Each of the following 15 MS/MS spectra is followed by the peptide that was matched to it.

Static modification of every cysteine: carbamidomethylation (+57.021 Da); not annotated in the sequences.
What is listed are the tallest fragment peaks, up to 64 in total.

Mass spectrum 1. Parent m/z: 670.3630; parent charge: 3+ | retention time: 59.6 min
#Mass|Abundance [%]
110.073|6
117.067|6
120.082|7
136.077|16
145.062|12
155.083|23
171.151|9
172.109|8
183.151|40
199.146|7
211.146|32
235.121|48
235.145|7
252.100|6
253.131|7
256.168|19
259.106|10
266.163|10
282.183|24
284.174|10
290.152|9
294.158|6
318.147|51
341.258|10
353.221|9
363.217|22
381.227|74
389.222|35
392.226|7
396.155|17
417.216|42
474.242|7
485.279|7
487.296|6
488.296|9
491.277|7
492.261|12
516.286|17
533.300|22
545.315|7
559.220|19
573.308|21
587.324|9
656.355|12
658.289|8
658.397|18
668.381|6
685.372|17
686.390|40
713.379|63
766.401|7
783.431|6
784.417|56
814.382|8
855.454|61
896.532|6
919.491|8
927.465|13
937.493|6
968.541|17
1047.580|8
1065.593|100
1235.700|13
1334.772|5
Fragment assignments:
- y2, 284.174
- y3, 381.227
- y5, 656.355
- y6, 713.379
- y7, 784.417
- y8, 855.454
- y9, 968.541
- y10, 1065.593
- y10++, 533.300
- y12, 1235.700
- y13, 1334.772
- b2, 145.062
- b3, 259.106
- y2-H2O, 266.163
- y3-H2O, 363.217
- y4-H2O, 491.277
- y4-NH3, 492.261
- b5-NH3, 396.155
- b6-NH3, 559.220
- b7-NH3, 658.289
- b9-NH3, 814.382
- b10-NH3, 927.465
- a2, 117.067
- int(PG), 155.083
- int(VV-CO), 171.151
- int(LP-CO), 183.151
- int(VV), 199.146
- int(LP), 211.146
- int(PH), 235.121
- int(VVG), 256.168
- int(PLA), 282.183
- int(PGY), 318.147
- int(PLAA), 353.221
- int(PGYV), 417.216
- int(PGYVV), 516.286
- int(PGYVVG), 573.308
- imm(H), 110.073
- imm(F), 120.082
- imm(Y), 136.077
Proposed peptide: SGNPGYVVGLPLAAGFQPHK
How sure: 99%
Other contenders: -

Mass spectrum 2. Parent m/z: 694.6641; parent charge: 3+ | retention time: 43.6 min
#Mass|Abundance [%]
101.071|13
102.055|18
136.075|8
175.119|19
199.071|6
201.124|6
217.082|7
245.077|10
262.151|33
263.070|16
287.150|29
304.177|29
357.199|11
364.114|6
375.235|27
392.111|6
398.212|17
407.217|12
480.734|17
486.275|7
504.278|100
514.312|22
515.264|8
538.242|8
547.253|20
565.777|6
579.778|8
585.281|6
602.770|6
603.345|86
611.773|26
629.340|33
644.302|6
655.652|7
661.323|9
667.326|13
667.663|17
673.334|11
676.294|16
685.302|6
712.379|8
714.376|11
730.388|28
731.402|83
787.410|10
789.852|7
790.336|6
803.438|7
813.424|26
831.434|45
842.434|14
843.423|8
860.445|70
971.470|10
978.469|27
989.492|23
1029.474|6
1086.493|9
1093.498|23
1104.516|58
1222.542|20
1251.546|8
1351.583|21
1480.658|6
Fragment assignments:
- y1, 175.119
- y2, 262.151
- y3, 375.235
- y4, 504.278
- y5, 603.345
- y6, 731.402
- y7, 860.445
- y8, 989.492
- y9, 1104.516
- y10, 1251.546
- b2, 304.177
- b4, 514.312
- b5, 629.340
- b6, 730.388
- b7, 831.434
- b8, 978.469
- b9, 1093.498
- b9++, 547.253
- b10, 1222.542
- b10++, 611.773
- b11, 1351.583
- b11++, 676.294
- b13++, 789.852
- y6-NH3, 714.376
- y6-H2O++, 357.199
- y7-H2O, 842.434
- y7-NH3, 843.423
- y8-H2O, 971.470
- b2-NH3, 287.150
- b6-H2O, 712.379
- b7-H2O, 813.424
- b7-H2O++, 407.217
- b8-H2O++, 480.734
- b9-H2O++, 538.242
- b10-H2O++, 602.770
- a7, 803.438
- precursor-CH4SO+++, 673.334
- int(DT-H2O), 199.071
- int(LS), 201.124
- int(DT), 217.082
- int(DE), 245.077
- int(M(+15.99)D), 263.070
- int(TM(+15.99)D), 364.114
- int(M(+15.99)DE), 392.111
- imm(Q), 101.071
- imm(E), 102.055
Proposed peptide: FRPIDTTM(+15.99)DEEQVELSR
How sure: 99%
Other contenders: -

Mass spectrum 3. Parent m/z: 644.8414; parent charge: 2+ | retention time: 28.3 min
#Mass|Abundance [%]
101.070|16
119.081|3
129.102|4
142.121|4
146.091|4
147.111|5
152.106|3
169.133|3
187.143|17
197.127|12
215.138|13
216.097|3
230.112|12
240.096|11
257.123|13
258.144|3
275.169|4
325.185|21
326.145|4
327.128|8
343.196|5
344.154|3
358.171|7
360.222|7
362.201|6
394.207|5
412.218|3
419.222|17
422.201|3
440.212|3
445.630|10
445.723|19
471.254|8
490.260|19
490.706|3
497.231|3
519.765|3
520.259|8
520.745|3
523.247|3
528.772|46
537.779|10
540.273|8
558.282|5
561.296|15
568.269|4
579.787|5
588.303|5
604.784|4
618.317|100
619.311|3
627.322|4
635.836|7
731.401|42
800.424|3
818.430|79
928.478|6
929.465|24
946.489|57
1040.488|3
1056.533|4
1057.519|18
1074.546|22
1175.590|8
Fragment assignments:
- y1, 147.111
- y2, 275.169
- y3, 362.201
- y4, 419.222
- y5, 490.260
- y6, 561.296
- y7, 618.317
- y8, 731.401
- y9, 818.430
- y10, 946.489
- y11, 1074.546
- y11++, 537.779
- y12, 1175.590
- y12++, 588.303
- b2, 215.138
- b3, 343.196
- b4, 471.254
- b5, 558.282
- y1-H2O, 129.102
- y2-NH3, 258.144
- y9-H2O, 800.424
- y10-H2O, 928.478
- y10-NH3, 929.465
- y11-H2O, 1056.533
- y11-NH3, 1057.519
- y11-H2O++, 528.772
- y12-NH3++, 579.787
- b2-H2O, 197.127
- b3-H2O, 325.185
- b5-H2O, 540.273
- a2, 187.143
- precursor-H2O++, 635.836
- int(QS), 216.097
- int(TQ), 230.112
- int(QQ), 257.123
- int(QQS-H2O), 326.145
- int(QQS), 344.154
- int(TQQ), 358.171
- imm(Q), 101.070
Proposed peptide: LTQQSIGAAGSQK
How sure: 99%
Other contenders: -

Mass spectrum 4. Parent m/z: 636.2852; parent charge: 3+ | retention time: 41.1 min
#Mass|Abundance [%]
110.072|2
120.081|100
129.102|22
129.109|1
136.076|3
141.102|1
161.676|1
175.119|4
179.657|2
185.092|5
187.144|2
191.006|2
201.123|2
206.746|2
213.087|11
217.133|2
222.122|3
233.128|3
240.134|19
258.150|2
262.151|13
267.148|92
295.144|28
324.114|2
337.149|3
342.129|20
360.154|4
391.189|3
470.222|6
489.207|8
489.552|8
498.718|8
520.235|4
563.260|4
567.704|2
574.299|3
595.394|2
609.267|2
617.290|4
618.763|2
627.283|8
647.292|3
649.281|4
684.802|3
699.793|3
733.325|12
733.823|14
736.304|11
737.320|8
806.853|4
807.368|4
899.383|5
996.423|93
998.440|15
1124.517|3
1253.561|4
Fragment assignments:
- y1, 175.119
- y2, 262.151
- y3, 391.189
- y4, 520.235
- y5, 649.281
- y6, 736.304
- y7, 899.383
- y8, 996.423
- y8++, 498.718
- y9, 1124.517
- y10, 1253.561
- y10++, 627.283
- y11++, 684.802
- y12++, 733.325
- y13++, 806.853
- b2, 295.144
- y10-NH3++, 618.763
- a2, 267.148
- int(PD-CO), 185.092
- int(PD), 213.087
- int(PDE), 342.129
- int(FPD), 360.154
- int(PDEK), 470.222
- imm(F), 120.081
- imm(Y), 136.076
- y12++ isotope, 733.823
Proposed peptide: FFFPDEKPYSEEESR
How sure: 99%
Other contenders: -

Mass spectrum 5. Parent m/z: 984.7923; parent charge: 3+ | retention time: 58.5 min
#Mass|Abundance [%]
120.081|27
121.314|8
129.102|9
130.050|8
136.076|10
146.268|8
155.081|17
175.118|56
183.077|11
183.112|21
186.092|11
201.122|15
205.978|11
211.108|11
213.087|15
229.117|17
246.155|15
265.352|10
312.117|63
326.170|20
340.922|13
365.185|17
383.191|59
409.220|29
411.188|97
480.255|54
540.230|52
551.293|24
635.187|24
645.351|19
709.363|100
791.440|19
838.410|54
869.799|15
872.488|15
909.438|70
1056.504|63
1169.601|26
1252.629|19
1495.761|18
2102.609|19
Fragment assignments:
- y1, 175.118
- y2, 246.155
- y3, 409.220
- y4, 480.255
- y5, 551.293
- y7, 709.363
- y8, 838.410
- y9, 909.438
- y10, 1056.504
- y11, 1169.601
- b2, 183.077
- b3, 312.117
- b4, 411.188
- b5, 540.230
- a2, 155.081
- a4, 383.191
- int(VT-H2O), 183.112
- int(VT), 201.122
- int(EV-H2O), 211.108
- int(PD), 213.087
- int(EV), 229.117
- int(PDL), 326.170
- imm(F), 120.081
- imm(Y), 136.076
Proposed peptide: (-17.03)-QAEVESEAGWGMVTPDLLFAEGTAAYAR
How sure: 99%
Other contenders: -

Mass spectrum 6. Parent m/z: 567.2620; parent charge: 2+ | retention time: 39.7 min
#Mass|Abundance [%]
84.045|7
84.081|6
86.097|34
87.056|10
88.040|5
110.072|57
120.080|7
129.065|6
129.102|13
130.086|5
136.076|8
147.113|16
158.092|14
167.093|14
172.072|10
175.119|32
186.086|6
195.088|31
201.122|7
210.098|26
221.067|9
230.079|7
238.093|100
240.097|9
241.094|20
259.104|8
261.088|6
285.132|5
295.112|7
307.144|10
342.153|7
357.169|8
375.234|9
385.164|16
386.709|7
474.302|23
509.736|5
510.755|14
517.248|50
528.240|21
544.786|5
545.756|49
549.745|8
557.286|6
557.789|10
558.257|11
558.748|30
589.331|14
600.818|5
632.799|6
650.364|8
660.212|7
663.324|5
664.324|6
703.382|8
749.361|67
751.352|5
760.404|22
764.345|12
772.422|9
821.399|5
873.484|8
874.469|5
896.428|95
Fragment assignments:
- y1, 175.119
- y3, 375.234
- y4, 474.302
- y5, 589.331
- y6, 749.361
- y7, 896.428
- y8++, 517.248
- b2, 238.093
- b3, 385.164
- y1-NH3, 158.092
- a2, 210.098
- a3, 357.169
- precursor-H2O++, 558.257
- precursor-NH3++, 558.748
- int(VT), 201.122
- int(HF), 285.132
- imm(D), 88.040
- imm(H), 110.072
- imm(F), 120.080
Proposed peptide: (+43.01)-GHFCDVTVR
How sure: 99%
Other contenders: -

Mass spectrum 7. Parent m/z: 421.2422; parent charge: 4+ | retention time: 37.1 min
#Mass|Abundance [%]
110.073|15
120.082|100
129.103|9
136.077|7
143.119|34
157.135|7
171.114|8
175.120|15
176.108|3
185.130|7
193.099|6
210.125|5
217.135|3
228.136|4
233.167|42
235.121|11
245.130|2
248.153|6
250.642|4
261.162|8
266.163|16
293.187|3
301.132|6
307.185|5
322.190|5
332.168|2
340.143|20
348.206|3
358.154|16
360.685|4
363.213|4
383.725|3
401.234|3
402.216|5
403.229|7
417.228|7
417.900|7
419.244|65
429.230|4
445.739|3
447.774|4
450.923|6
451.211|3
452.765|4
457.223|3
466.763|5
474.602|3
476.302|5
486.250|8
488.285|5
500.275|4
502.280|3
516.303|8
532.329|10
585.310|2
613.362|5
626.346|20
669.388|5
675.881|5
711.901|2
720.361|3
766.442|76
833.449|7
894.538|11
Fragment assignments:
- y1, 175.120
- y2, 322.190
- y3, 419.244
- y3++, 210.125
- y4, 532.329
- y5, 669.388
- y6, 766.442
- y6++, 383.725
- y7, 894.538
- y7++, 447.774
- y8++, 516.303
- y10++, 626.346
- y10+++, 417.900
- y11++, 675.881
- y11+++, 450.923
- y12+++, 474.602
- b2, 261.162
- y3-H2O, 401.234
- y3-NH3, 402.216
- a2, 233.167
- int(AV-CO), 143.119
- int(LA-CO), 157.135
- int(AV), 171.114
- int(LA), 185.130
- int(PF-CO), 217.135
- int(AVG), 228.136
- int(PH), 235.121
- int(PF), 245.130
- int(HK), 266.163
- int(YH), 301.132
- int(PHI), 348.206
- int(GYH), 358.154
- int(YHK), 429.230
- int(VGYH), 457.223
- int(KPHI), 476.302
- int(GYHK), 486.250
- int(HKPH), 500.275
- imm(H), 110.073
- imm(F), 120.082
- imm(Y), 136.077
Proposed peptide: FLAVGYHKPHIPFR
How sure: 99%
Other contenders: -

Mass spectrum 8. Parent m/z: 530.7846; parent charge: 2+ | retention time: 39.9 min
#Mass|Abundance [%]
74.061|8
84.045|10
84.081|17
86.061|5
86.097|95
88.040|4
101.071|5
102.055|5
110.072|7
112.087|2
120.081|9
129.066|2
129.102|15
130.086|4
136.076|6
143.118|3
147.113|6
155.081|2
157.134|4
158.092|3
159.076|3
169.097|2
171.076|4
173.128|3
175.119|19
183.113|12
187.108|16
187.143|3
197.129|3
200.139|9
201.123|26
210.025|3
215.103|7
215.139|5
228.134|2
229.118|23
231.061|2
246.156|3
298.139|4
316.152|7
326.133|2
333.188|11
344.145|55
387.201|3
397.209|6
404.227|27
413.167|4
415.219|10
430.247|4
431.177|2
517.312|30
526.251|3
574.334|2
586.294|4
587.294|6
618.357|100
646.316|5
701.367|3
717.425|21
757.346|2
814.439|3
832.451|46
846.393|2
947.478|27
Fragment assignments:
- y1, 175.119
- y2, 246.156
- y3, 333.188
- y4, 404.227
- y5, 517.312
- y6, 618.357
- y7, 717.425
- y8, 832.451
- y9, 947.478
- b2, 229.118
- b3, 344.145
- y1-NH3, 158.092
- y4-NH3, 387.201
- y8-H2O, 814.439
- b3-H2O, 326.133
- b5-H2O, 526.251
- a2, 201.123
- a3, 316.152
- int(AS), 159.076
- int(DV-CO), 187.108
- int(TL-CO), 187.143
- int(TL-H2O), 197.129
- int(DV), 215.103
- int(TL), 215.139
- int(DD), 231.061
- int(DDVT), 431.177
- imm(T), 74.061
- imm(L/I), 86.097
- imm(D), 88.040
- imm(R-NH3), 112.087
Proposed peptide: LDDVTLASAR
How sure: 99%
Other contenders: -

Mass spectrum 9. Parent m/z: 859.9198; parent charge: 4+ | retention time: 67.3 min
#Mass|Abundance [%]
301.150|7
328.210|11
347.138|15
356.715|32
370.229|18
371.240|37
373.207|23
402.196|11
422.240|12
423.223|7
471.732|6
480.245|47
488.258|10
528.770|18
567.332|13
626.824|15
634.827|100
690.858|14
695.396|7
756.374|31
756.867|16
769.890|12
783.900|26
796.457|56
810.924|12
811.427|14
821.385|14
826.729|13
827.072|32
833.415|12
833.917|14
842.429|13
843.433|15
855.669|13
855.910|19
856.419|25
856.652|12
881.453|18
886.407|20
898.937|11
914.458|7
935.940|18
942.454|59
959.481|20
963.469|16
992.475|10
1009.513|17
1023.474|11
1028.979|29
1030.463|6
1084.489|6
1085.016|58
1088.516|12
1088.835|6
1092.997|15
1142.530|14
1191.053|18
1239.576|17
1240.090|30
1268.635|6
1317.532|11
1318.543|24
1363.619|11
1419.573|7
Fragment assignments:
- y3, 371.240
- y6++, 356.715
- y12, 1268.635
- y12++, 634.827
- y15++, 756.374
- y17++, 886.407
- y18++, 935.940
- y20++, 1028.979
- y21++, 1092.997
- y22++, 1142.530
- y23++, 1191.053
- y24++, 1239.576
- y24+++, 826.729
- b3, 370.229
- b7++, 423.223
- b8, 959.481
- b8++, 480.245
- b9++, 528.770
- b11++, 626.824
- b12++, 690.858
- b14++, 783.900
- b15++, 833.415
- b16++, 898.937
- b17++, 963.469
- b20++, 1085.016
- y5-NH3, 567.332
- y6-NH3, 695.396
- y8-NH3, 881.453
- y10-NH3, 1009.513
- y21-NH3++, 1084.489
- b8-NH3, 942.454
- b8-NH3++, 471.732
- precursor-NH3++++, 855.669
- int(PPVQ), 422.240
- b15++ isotope, 833.917
Proposed peptide: GRRPQYSNPPVQGEVMEGADNQGAGEQGRPVR
How sure: 90%
Other contenders: -

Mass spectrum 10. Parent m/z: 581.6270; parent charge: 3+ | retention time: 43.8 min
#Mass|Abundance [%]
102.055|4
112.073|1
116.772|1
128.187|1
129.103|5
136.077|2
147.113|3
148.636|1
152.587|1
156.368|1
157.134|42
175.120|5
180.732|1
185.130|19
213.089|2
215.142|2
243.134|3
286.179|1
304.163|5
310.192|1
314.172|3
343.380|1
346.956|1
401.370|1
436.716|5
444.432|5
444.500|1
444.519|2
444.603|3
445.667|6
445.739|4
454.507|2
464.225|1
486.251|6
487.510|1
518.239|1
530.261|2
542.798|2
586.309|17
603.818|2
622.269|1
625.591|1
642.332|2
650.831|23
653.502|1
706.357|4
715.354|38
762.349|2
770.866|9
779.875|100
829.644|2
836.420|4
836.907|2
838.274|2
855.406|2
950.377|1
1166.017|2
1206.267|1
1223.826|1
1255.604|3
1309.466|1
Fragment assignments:
- y1, 175.120
- y2, 304.163
- y2++, 152.587
- y4, 530.261
- y7++, 436.716
- y8++, 486.251
- y9++, 542.798
- y10++, 586.309
- y11++, 650.831
- y12++, 715.354
- y13++, 779.875
- y14++, 836.420
- b2, 185.130
- b3, 314.172
- y7-NH3, 855.406
- y13-H2O++, 770.866
- a2, 157.134
- a3, 286.179
- int(LE-CO), 215.142
- int(LE), 243.134
- imm(E), 102.055
Proposed peptide: ALEEESLVGREPEER
How sure: 99%
Other contenders: -

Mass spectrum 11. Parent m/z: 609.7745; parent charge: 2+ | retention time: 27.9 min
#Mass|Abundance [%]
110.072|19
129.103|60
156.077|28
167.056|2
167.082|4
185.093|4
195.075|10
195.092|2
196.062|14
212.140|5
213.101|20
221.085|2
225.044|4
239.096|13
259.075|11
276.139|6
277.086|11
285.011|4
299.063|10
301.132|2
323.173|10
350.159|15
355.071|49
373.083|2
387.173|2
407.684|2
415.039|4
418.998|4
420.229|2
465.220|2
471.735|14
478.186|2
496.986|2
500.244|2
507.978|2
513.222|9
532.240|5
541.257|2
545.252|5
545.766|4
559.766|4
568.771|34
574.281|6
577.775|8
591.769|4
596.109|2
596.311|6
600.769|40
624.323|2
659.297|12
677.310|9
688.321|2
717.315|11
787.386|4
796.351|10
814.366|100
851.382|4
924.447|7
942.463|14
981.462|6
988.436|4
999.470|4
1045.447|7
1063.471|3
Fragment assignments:
- y1, 156.077
- y2, 213.101
- y3, 350.159
- y4, 513.222
- y6, 717.315
- y7, 814.366
- y7++, 407.684
- y8, 942.463
- y8++, 471.735
- y9++, 545.252
- b2, 277.086
- b9, 1063.471
- b9++, 532.240
- b2-H2O, 259.075
- b3-H2O, 387.173
- b6-H2O, 688.321
- b7-H2O, 851.382
- b8-H2O, 988.436
- b9-CH4SO, 999.470
- precursor-CH4SO++, 577.775
- precursor-H2O++, 600.769
- int(M(+15.99)K), 276.139
- int(YH), 301.132
- int(PGFYHG), 659.297
- imm(H), 110.072
Proposed peptide: EM(+15.99)KPGFYHGH
How sure: 99%
Other contenders: -

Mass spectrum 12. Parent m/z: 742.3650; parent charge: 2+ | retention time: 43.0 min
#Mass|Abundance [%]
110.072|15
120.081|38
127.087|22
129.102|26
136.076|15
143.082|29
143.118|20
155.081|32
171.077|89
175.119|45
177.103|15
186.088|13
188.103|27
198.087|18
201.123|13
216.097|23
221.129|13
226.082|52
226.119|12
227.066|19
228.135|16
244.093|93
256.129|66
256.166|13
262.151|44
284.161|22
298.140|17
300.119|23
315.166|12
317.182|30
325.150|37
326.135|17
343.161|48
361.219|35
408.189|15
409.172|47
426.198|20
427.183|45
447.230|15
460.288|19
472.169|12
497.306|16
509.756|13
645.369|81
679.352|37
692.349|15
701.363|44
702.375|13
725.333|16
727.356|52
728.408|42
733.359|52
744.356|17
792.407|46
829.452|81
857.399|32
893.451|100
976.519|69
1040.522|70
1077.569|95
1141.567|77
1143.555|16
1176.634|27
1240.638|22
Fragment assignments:
- y1, 175.119
- y2, 262.151
- y3, 361.219
- y4, 460.288
- y6, 645.369
- y7, 792.407
- y8, 893.451
- y8++, 447.230
- y9, 1040.522
- y10, 1141.567
- y11, 1240.638
- b2, 244.093
- b3, 343.161
- y7-CH4SO, 728.408
- y8-CH4SO, 829.452
- y9-CH4SO, 976.519
- y10-CH4SO, 1077.569
- y11-CH4SO, 1176.634
- b2-H2O, 226.082
- b2-NH3, 227.066
- b3-H2O, 325.150
- b3-NH3, 326.135
- b4-H2O, 426.198
- b4-NH3, 427.183
- a2, 216.097
- a3, 315.166
- precursor-H2O++, 733.359
- int(GQ), 186.088
- int(VT), 201.123
- int(QV), 228.135
- imm(F), 120.081
Proposed peptide: QDVTFTM(+15.99)GQVVSR
How sure: 99%
Other contenders: -

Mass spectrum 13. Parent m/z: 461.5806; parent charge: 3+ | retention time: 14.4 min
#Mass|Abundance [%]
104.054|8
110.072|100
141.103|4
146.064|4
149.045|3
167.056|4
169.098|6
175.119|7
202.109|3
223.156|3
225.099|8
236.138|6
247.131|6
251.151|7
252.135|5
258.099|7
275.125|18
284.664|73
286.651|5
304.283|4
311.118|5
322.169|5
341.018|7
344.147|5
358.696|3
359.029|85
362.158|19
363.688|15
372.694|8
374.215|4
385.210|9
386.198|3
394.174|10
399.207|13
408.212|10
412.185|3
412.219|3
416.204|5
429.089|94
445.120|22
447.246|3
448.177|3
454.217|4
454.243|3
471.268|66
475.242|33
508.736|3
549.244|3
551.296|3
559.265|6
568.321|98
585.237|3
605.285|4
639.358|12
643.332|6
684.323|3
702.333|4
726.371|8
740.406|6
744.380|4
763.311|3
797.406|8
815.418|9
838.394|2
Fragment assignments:
- y1, 175.119
- y3, 374.215
- y4, 471.268
- y4++, 236.138
- y5, 568.321
- y5++, 284.664
- y6, 639.358
- y7, 740.406
- b2, 225.099
- b3, 362.158
- b4, 475.242
- b5++, 286.651
- b6, 643.332
- b6++, 322.169
- b7, 744.380
- b7++, 372.694
- b8, 815.418
- b8++, 408.212
- y4-NH3, 454.243
- y5-NH3, 551.296
- b3-H2O, 344.147
- b7-H2O, 726.371
- b7-H2O++, 363.688
- b8-H2O, 797.406
- b8-H2O++, 399.207
- a4, 447.246
- int(PA-CO), 141.103
- int(PA), 169.098
- int(HI-CO), 223.156
- int(HH-CO), 247.131
- int(HI), 251.151
- int(HH), 275.125
- imm(H), 110.072
Proposed peptide: SHHIPATAPPAQR
How sure: 99%
Other contenders: -

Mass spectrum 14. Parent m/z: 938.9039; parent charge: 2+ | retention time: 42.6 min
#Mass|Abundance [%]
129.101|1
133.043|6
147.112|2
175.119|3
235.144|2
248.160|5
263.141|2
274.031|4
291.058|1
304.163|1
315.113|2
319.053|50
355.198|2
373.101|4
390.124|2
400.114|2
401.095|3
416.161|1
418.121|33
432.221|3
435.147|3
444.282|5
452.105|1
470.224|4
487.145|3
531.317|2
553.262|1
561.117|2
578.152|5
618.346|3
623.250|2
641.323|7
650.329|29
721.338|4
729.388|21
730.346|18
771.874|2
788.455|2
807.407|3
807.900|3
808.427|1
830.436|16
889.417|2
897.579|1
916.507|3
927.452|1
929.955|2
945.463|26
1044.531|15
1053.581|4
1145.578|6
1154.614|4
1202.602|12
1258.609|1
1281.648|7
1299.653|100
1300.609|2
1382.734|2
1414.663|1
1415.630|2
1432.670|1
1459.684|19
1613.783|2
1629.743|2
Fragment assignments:
- y1, 175.119
- y2, 304.163
- y3, 432.221
- y6, 729.388
- y7, 830.436
- y8, 945.463
- y9, 1044.531
- y10, 1145.578
- y11, 1202.602
- y12, 1299.653
- y12++, 650.329
- y13, 1459.684
- y13++, 730.346
- y8-H2O, 927.452
- y12-H2O, 1281.648
- y12-H2O++, 641.323
- y13-H2O++, 721.338
- int(CPG), 315.113
- int(PGTV), 355.198
- int(CPGT), 416.161
- int(PGTVD), 470.224
- imm(C(cam)), 133.043
Proposed peptide: (+43.01)-N(+0.98)CVCPGTVDTPSLQER
How sure: 85%
Other contenders: (+43.01)-NCVCPGTVDTPSLQER at M+1 5%

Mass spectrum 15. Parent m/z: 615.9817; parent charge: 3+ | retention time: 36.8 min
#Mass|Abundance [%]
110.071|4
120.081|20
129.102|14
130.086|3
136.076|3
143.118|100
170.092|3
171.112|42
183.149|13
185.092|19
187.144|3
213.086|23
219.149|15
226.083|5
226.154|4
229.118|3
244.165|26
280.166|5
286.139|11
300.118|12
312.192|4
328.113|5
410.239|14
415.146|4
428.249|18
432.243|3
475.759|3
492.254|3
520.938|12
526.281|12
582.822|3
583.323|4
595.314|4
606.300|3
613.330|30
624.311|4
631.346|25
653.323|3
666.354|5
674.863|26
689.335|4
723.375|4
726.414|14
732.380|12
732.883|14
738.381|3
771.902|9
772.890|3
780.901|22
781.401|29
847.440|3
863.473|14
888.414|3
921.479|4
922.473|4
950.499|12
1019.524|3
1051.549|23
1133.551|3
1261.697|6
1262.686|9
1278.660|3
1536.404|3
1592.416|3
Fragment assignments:
- y2, 244.165
- y4, 428.249
- y6, 613.330
- y7, 726.414
- y8, 863.473
- y8++, 432.243
- y9, 950.499
- y9++, 475.759
- y10, 1051.549
- y10++, 526.281
- y11++, 582.822
- y12, 1261.697
- y12++, 631.346
- y13++, 674.863
- y14++, 732.380
- y15++, 780.901
- y15+++, 520.938
- b2, 171.112
- b3, 286.139
- y1-H2O, 129.102
- y1-NH3, 130.086
- y2-H2O, 226.154
- y4-H2O, 410.239
- y6-H2O, 595.314
- y13-NH3++, 666.354
- y14-H2O++, 723.375
- y15-H2O++, 771.902
- a2, 143.118
- int(SP), 185.092
- int(DP), 213.086
- int(LD), 229.118
- int(PDS), 300.118
- int(PIT), 312.192
- int(DPD), 328.113
- int(DPDS), 415.146
- imm(H), 110.071
- y11++ isotope, 583.323
- y14++ isotope, 732.883
- y15++ isotope, 781.401
Proposed peptide: GLDPDSPITSHLGQPSPK
How sure: 99%
Other contenders: -

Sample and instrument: This sample is of Homo sapiens origin. Fragmentation mode: HCD.